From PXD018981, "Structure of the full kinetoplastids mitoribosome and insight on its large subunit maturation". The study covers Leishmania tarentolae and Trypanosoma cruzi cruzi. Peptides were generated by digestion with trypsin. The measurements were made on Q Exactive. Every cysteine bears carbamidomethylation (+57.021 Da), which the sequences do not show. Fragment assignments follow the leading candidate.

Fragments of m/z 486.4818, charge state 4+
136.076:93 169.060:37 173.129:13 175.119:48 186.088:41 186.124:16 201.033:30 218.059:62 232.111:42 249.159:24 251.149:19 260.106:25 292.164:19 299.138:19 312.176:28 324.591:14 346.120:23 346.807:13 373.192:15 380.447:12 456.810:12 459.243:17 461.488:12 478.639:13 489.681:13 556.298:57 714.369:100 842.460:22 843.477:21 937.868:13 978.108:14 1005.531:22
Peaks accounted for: 136.076: imm Y, 175.119: y1, 186.088: internal GQ, 186.124: internal KG, 218.059: b2, 232.111: internal CV-CO, 260.106: internal CV, 292.164: internal YK, 312.176: y2, 346.120: internal CGQ, 373.192: internal CVL, 459.243: y3, 556.298: y4, 714.369: y6, 842.460: y7, 1005.531: y8
Interpretation: GCGQCVLYYKGTPFHR
Match probability: 0.99
Modified residues: only the fixed ones
Elemental formula: C86H127N25O23S2
Calculated monoisotopic mass: 1941.8978 Da
Precursor error: +0.1 ppm
Intensity explained: 69%
Backbone bonds with an ion: 8 of 15
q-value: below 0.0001
Protein match: Peptidyl-prolyl cis-trans isomerase (LtaPh_2214200, A0A640KGD5)
Residues: 68-83
Species: Leishmania tarentolae
Precursor neutral mass: 1941.898 Da
Order not fixed by the main ion series: G1-C2, G3-Y8, G11-T12